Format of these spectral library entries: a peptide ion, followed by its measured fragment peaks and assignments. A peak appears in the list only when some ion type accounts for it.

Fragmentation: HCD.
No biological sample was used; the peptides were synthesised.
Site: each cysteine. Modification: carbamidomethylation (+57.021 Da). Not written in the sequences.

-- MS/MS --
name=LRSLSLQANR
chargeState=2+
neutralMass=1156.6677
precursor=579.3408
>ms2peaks
"112.086","0.076" [R-NH3 immonium] "158.092","0.087" [y1-NH3] "175.119","0.451" [y1] "201.122","0.036" [SL internal]
"253.166","0.466" [b2-NH3] "270.193","0.195" [b2] "272.135","0.149" [y2-NH3] "289.161","0.041" [y2]
"329.229","0.033" [a3] "340.196","0.091" [b3-NH3] "343.172","0.070" [y3-NH3] "357.224","0.067" [b3]
"360.199","0.082" [y3] "399.745","0.058" [b7 2+] "435.267","0.034" [b8 2+] "470.311","0.059" [b4]
"471.229","0.048" [y4-NH3] "488.260","0.129" [y4] "514.287","0.166" [y9-NH3 2+] "522.802","0.108" [y9 2+]
"557.345","0.137" [b5] "570.338","0.509" [precursor-H2O 2+] "570.830","1.000" [precursor-NH3 2+] "601.342","0.116" [y5]
"642.429","0.055" [a6] "670.427","0.188" [b6] "688.374","0.328" [y6] "770.486","0.038" [a7]
"798.483","0.268" [b7] "801.456","0.177" [y7] "841.524","0.078" [a8] "869.521","0.190" [b8]
"871.471","0.061" [y8-NH3] "888.489","0.915" [y8] "955.563","0.084" [a9] "983.561","0.299" [b9]
"1027.570","0.121" [y9-NH3]
Confidence in the match: near certain, 99%

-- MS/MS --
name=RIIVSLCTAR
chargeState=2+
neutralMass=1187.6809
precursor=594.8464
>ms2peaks
"112.087","0.036" [R-NH3 immonium] "133.043","0.025" [C(cam) immonium] "157.109","0.106" [y1-H2O] "158.092","0.038" [y1-NH3]
"175.119","0.186" [y1] "229.129","0.039" [y2-NH3] "242.198","0.015" [a2] "246.155","0.018" [y2]
"253.167","0.028" [b2-NH3] "270.194","0.018" [b2] "330.176","0.033" [y3-NH3] "332.731","0.018" [b6-H2O 2+]
"347.202","0.013" [y3] "383.275","0.022" [b3] "454.347","0.013" [a4] "482.344","0.033" [b4]
"490.205","0.022" [y4-NH3] "507.233","0.013" [y4] "569.381","0.042" [b5] "585.847","0.103" [precursor-H2O 2+]
"586.336","1.000" [precursor-NH3 2+] "620.322","0.020" [y5] "654.462","0.021" [a6] "682.460","0.080" [b6]
"707.354","0.059" [y6] "806.419","0.070" [y7] "842.495","0.047" [b7] "915.542","0.021" [a8]
"919.501","0.113" [y8] "943.536","0.036" [b8] "986.579","0.052" [a9] "1014.575","0.064" [b9]
"1032.587","0.150" [y9]
Confidence in the match: near certain, 99%

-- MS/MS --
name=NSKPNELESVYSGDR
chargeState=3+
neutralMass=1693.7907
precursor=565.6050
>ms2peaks
"136.076","0.235" [Y immonium] "158.093","0.031" [y1-NH3] "159.113","0.118" [SV-CO internal] "175.119","0.220" [y1]
"187.107","0.031" [SV internal] "202.083","0.033" [b2] "212.103","0.048" [PN internal] "215.139","0.032" [EL-CO internal]
"243.133","0.037" [EL internal] "251.102","0.033" [YS internal] "299.137","0.037" [y5 2+] "313.151","0.050" [b3-NH3]
"335.661","0.059" [b6 2+] "341.145","0.136" [PNE internal] "347.168","0.144" [y3] "417.171","0.050" [y4-NH3]
"434.200","0.415" [y4] "454.228","0.066" [PNEL internal] "469.238","0.033" [KPNE internal] "491.234","0.051" [b9-H2O 2+]
"579.251","0.040" [y5-H2O] "580.234","0.055" [y5-NH3] "597.263","1.000" [y5] "653.291","0.068" [b6-NH3]
"670.315","0.349" [b6] "696.331","0.157" [y6] "766.373","0.039" [b7-NH3] "783.368","0.462" [y7]
"894.401","0.074" [y8-H2O] "912.410","0.206" [y8] "981.467","0.092" [b9-H2O] "999.475","0.043" [b9]
Confidence in the match: near certain, 99%

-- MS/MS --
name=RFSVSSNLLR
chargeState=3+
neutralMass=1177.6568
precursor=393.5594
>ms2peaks
"112.087","0.082" [R-NH3 immonium] "120.081","0.671" [F immonium] "158.092","0.107" [y1-NH3] "175.119","0.747" [y1]
"199.180","0.085" [LL-CO internal] "202.083","0.088" [SN internal] "227.176","0.054" [LL internal] "271.176","0.200" [y2-NH3]
"288.203","0.566" [y2] "304.177","0.252" [b2] "363.213","0.233" [a3] "373.197","0.210" [b3-H2O]
"391.208","1.000" [b3] "401.287","0.537" [y3] "462.283","0.569" [a4] "490.277","0.515" [b4]
"498.304","0.187" [y4-NH3] "515.330","0.411" [y4] "549.315","0.091" [a5] "559.295","0.238" [b5-H2O]
"577.310","0.132" [b5] "585.334","0.159" [y5-NH3] "602.361","0.367" [y5] "636.345","0.122" [a6]
"646.328","0.095" [b6-H2O] "664.335","0.095" [b6] "671.387","0.067" [y6-H2O] "672.368","0.223" [y6-NH3]
"689.394","0.273" [y6] "750.392","0.073" [a7] "778.388","0.118" [b7]
Confidence in the match: near certain, 99%

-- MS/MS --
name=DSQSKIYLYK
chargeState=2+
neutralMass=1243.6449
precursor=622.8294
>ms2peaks
"101.071","0.271" [Q immonium] "129.102","0.763" [y1-H2O] "130.086","0.442" [y1-NH3] "136.076","0.811" [Y immonium]
"147.113","0.861" [y1] "175.071","0.285" [a2] "185.055","0.111" [b2-H2O] "203.066","0.210" [b2]
"216.098","0.161" [SQ internal] "216.134","0.152" [SK internal] "249.159","0.128" [IY-CO internal] "277.155","0.288" [IY internal]
"292.165","0.109" [y2-H2O] "310.176","1.000" [y2] "313.113","0.252" [b3-H2O] "331.125","0.138" [b3]
"418.155","0.195" [b4] "423.257","0.260" [y3] "512.797","0.252" [y8-H2O 2+] "513.292","0.426" [y8-NH3 2+]
"518.334","0.103" [KIYL internal] "521.802","0.108" [y8 2+] "565.315","0.505" [y9 2+] "586.323","0.437" [y4]
"613.825","0.328" [precursor-H2O 2+] "614.322","0.343" [precursor-NH3 2+] "641.323","0.164" [b6-H2O] "659.335","0.374" [b6]
"699.406","0.392" [y5] "804.389","0.117" [b7-H2O] "822.399","0.408" [b7] "827.505","0.275" [y6]
"914.536","0.689" [y7] "935.486","0.355" [b8] "1042.597","0.115" [y8]
Confidence in the match: near certain, 99%

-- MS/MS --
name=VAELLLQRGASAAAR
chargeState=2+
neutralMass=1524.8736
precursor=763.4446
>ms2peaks
"112.087","0.075" [R-NH3 immonium] "143.118","0.294" [a2] "158.093","0.171" [y1-NH3] "171.113","0.754" [b2]
"175.119","0.778" [y1] "199.181","0.109" [LL-CO internal] "201.087","0.188" [AE internal] "215.139","0.091" [EL-CO internal]
"227.176","0.136" [LL internal] "229.130","0.133" [y2-NH3] "242.150","0.054" [LQ internal] "243.133","0.123" [EL internal]
"246.156","0.060" [y2] "272.160","0.058" [a3] "300.156","1.000" [b3] "314.171","0.254" [AEL internal]
"317.193","0.057" [y3] "356.221","0.068" [ELL internal] "385.246","0.127" [a4] "388.231","0.064" [y4]
"413.240","0.326" [b4] "427.256","0.151" [AELL internal] "475.261","0.088" [y5] "498.328","0.076" [a5]
"500.786","0.041" [y10 2+] "526.324","0.157" [b5] "546.302","0.084" [y6] "557.328","0.063" [y11 2+]
"603.321","0.462" [y7] "613.870","0.368" [y12 2+] "713.912","0.044" [y14 2+] "742.397","0.262" [y8-NH3]
"754.438","0.117" [precursor-H2O 2+] "870.455","0.392" [y9-NH3] "923.563","0.058" [b8] "983.539","0.561" [y10-NH3]
"1096.623","0.338" [y11-NH3] "1181.698","0.095" [a12] "1209.704","0.161" [b12] "1252.738","0.097" [a13]
"1280.735","0.066" [b13] "1323.778","0.243" [a14] "1338.754","0.085" [y13-NH3] "1351.778","0.088" [b14]
"1409.785","0.056" [y14-NH3]
Confidence in the match: near certain, 99%